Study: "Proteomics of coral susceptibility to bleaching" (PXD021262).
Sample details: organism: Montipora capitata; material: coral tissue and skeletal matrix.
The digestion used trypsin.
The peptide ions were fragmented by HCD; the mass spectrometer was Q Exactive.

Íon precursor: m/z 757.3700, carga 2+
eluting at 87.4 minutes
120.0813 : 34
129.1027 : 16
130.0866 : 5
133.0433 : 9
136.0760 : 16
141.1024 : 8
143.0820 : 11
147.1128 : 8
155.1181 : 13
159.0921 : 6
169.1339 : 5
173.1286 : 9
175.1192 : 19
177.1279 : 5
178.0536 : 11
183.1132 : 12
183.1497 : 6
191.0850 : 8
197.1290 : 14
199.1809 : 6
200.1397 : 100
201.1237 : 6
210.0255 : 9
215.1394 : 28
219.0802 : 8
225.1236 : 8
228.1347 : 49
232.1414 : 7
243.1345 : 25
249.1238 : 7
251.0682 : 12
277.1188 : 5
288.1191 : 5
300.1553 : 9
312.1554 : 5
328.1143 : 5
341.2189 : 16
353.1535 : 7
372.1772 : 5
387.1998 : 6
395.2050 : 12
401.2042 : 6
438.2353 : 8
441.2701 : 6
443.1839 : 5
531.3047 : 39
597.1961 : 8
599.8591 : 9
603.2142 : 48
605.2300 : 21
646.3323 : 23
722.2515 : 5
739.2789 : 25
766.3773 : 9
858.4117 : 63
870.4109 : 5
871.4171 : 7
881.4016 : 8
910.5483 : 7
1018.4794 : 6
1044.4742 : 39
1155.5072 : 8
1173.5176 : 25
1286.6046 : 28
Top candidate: NILEGEPDDWLGR
Estimated confidence: 99%
Elemental formula: C66H100N18O23 | Monoisotopic mass: 1512.7209 Da | Share of listed intensity explained: 52% | Bonds covered: 8 of 12 | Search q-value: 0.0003 | Stretches of unproven order: N1-I2, G5-E6, P7-D8, W10-L11
Fragment annotation: 159.09 imm(W) | 175.12 y1 | 200.14 a2 | 215.14 internal LE-CO | 225.12 internal LE-H2O | 228.13 b2 | 232.14 y2 | 243.13 internal LE | 300.16 internal LEG | 328.11 internal PDD | 341.22 b3 | 372.18 y6-H2O++ | 531.30 y4 | 646.33 y5 | 858.41 y7 | 1044.47 y9 | 1155.51 y10-H2O | 1173.52 y10 | 1286.60 y11